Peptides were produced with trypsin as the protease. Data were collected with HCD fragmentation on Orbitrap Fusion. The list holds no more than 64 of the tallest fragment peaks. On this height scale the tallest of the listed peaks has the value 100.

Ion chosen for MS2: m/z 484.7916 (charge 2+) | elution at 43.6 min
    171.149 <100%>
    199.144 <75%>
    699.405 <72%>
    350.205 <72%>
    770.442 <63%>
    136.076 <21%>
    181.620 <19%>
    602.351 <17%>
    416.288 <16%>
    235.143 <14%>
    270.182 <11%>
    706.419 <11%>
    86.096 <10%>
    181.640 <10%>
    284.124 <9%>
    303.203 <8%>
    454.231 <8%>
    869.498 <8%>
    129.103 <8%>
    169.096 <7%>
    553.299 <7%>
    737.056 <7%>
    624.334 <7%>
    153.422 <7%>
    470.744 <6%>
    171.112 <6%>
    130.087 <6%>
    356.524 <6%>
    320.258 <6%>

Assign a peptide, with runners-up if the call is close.
VVAPGEIGVK [high, 99%]

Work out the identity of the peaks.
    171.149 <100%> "a2+"
    199.144 <75%> "b2+"
    699.405 <72%> "y7+"
    350.205 <72%> "y7++"
    770.442 <63%> "y8+"
    136.076 <21%> "?"
    181.620 <19%> "?"
    602.351 <17%> "y6+"
    416.288 <16%> "y4+"
    235.143 <14%> "?"
    270.182 <11%> "b3+"
    706.419 <11%> "?"
    86.096 <10%> "immonium L/I"
    181.640 <10%> "?"
    284.124 <9%> "internal PGE"
    303.203 <8%> "y3+"
    454.231 <8%> "internal PGEIG"
    869.498 <8%> "?"
    129.103 <8%> "y1-H2O+"
    169.096 <7%> "internal AP"
    553.299 <7%> "b6+"
    737.056 <7%> "?"
    624.334 <7%> "?"
    153.422 <7%> "?"
    470.744 <6%> "?"
    171.112 <6%> "internal VA"
    130.087 <6%> "y1-NH3+"
    356.524 <6%> "?"
    320.258 <6%> "?"

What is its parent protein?
AAA+ ATPase domain-containing protein (AXX17_At1g44380, A0A178W6M4), residues 703 to 712 (shared; other genes: 10).

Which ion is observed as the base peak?
m/z 171.149 corresponds to a2+, i.e. the first 2 residues (VV), charge 1+, minus CO.